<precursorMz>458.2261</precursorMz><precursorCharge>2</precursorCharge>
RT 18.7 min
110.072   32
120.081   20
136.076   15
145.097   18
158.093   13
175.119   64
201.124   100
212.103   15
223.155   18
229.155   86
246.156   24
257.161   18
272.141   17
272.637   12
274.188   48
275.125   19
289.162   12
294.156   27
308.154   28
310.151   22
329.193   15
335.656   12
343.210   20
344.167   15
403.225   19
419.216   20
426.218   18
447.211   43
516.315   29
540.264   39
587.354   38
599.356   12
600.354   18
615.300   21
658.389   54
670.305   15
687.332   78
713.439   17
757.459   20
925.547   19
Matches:
* DIFNHNR: 98%
Molecular formula: C39H58N14O12
Calculated monoisotopic mass: 914.4359 Da
Intensity explained: 37%
Cleavages seen: 5 of 6
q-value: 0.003
Neutral mass: 914.438 Da
Residues the ladder does not order: D1-I2
Peak annotations: 201.124 a(2), 687.332 y(5), 175.119 y(1), 540.264 y(4), 110.072 immonium H, 120.081 immonium F, 426.218 y(3), 344.167 y(5)(2+), 670.305 y(5)-17, 158.093 y(1)-17, 289.162 y(2), 335.656 y(5)-17(2+)
Probable co-eluting peptide: TAHHPAVAALEVR [z=3] - 274.188 y(2), 310.151 b(3), 447.211 b(4), 516.315 y(4), 587.354 y(5), 615.300 b(6), 658.389 y(6), 757.459 y(7), 925.547 y(9)

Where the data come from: Organism of origin: Moorella thermoacetica ATCC 39073. The sample: strain: ATCC 39073. Cleavage enzyme: trypsin. Measured on Orbitrap Fusion Lumos (HCD).